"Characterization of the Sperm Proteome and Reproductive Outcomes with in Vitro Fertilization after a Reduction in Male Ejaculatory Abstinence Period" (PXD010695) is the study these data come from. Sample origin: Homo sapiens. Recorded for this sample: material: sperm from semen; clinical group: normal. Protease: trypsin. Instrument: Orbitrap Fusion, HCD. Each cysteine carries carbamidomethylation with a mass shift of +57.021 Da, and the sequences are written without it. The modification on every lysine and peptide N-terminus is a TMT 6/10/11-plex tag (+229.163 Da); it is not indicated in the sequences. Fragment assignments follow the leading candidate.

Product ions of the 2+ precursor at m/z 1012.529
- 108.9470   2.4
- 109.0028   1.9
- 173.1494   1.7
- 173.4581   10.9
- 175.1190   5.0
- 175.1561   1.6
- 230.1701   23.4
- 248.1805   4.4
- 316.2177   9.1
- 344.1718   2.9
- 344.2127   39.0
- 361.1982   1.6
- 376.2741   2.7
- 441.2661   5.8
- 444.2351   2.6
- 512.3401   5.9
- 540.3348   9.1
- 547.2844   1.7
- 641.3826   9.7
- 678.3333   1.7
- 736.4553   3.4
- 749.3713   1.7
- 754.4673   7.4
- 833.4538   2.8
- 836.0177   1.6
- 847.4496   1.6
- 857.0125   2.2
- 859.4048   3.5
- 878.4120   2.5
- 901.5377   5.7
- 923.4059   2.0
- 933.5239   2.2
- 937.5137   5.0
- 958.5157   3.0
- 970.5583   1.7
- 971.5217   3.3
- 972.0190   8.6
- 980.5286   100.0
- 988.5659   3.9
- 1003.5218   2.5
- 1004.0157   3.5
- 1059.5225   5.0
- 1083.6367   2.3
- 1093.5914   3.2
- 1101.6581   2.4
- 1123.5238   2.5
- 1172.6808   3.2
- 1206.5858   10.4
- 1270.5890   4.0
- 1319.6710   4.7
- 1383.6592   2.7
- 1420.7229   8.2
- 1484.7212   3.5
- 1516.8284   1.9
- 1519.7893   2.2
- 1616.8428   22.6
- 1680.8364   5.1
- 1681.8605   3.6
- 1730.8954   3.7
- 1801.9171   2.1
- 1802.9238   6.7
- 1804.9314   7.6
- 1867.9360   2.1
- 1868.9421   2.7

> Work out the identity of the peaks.
175.1190 -> y1+ +R, 361.1982 -> y2+ +W, 923.4059 -> y7+, 1123.5238 -> y9+ +SL, 1270.5890 -> y10+ +F, 1484.7212 -> y12+ +TI, 1680.8364 -> y14+ +PV, 344.2127 -> b1+ +N, 441.2661 -> b2+ +P, 540.3348 -> b3+ +V, 641.3826 -> b4+ +T, 754.4673 -> b5+ +I, 901.5377 -> b6+ +F, 988.5659 -> b7+ +S, 1101.6581 -> b8+ +L, 1172.6808 -> b9+ +A, 1516.8284 -> b12+ +TNE, 344.1718 -> y2-NH3+, 444.2351 -> y3-CH4SO+, 859.4048 -> y7-CH4SO+, 1059.5225 -> y9-CH4SO+, 1206.5858 -> y10-CH4SO+, 1319.6710 -> y11-CH4SO+, 1420.7229 -> y12-CH4SO+, 1519.7893 -> y13-CH4SO+, 1616.8428 -> y14-CH4SO+, 736.4553 -> b5-H2O+, 970.5583 -> b7-H2O+, 1083.6367 -> b8-H2O+, 316.2177 -> a1+, 512.3401 -> a3+, 980.5286 -> p-CH4SO++, 1003.5218 -> p-H2O++, 1004.0157 -> p-NH3++, 230.1701 -> tag ion

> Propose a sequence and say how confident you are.
NPVTIFSLATNEM[+15.9949]WR, probability 99%

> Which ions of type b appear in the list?
b1, b2, b3, b4, b5, b6, b7, b8, b9 and b12.

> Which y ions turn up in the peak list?
y1, y2, y7, y9, y10, y12 and y14.

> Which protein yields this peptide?
Single-stranded DNA-binding protein, mitochondrial (SSBP1, Q04837), residues 52 to 66.